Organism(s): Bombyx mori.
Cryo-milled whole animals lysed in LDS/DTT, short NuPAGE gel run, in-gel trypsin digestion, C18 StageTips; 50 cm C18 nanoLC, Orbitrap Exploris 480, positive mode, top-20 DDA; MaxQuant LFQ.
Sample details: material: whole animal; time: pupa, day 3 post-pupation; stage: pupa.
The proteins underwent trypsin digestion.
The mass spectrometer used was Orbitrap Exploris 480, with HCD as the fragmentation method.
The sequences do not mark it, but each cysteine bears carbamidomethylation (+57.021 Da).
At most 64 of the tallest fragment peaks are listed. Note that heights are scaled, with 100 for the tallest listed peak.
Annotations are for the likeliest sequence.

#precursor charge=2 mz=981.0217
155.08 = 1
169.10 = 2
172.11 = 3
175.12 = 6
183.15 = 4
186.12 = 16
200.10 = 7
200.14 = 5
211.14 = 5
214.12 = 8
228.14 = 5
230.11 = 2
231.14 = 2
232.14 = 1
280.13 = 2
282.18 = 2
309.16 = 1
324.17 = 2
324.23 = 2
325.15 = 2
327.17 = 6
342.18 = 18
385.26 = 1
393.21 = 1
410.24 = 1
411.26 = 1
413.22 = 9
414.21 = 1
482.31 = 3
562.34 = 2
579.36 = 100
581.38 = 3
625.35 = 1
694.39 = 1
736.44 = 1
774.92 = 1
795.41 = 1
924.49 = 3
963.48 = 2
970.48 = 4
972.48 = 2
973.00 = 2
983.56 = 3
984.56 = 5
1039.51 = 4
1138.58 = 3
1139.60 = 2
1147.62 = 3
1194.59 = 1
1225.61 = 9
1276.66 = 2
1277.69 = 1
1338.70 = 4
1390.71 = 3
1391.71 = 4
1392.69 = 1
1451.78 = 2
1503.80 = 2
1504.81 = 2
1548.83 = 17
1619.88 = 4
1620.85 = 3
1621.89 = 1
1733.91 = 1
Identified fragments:
- 175.12: y1
- 385.26: y3
- 482.31: y4
- 579.36: y5
- 694.39: y6
- 924.49: y8
- 1039.51: y9
- 1138.58: y10
- 1225.61: y11
- 1338.70: y12
- 1451.78: y13
- 1548.83: y14
- 774.92: y14^2
- 1619.88: y15
- 214.12: b2
- 342.18: b3
- 413.22: b4
- 736.44: b7
- 562.34: y5-NH3
- 324.17: b3-H2O
- 325.15: b3-NH3
- 186.12: a2
- 169.10: int AP
- 172.11: int QA-CO
- 183.15: int PL-CO
- 200.10: int QA
- 200.14: int VQ-CO
- 211.14: int PL
- 228.14: int VQ
- 282.18: int APL
- 324.23: int PLL
- 410.24: int QAPL
Shortlist:
1) NVQAPLLSVDTEDPPPLR (secure, 99%)
PTMs: none
Elemental formula: C86H141N23O29
Precursor mass error: +1.2 ppm
Matched intensity: 78%
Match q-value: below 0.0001
Organism: Bombyx mori
Precursor neutral mass: 1960.029 Da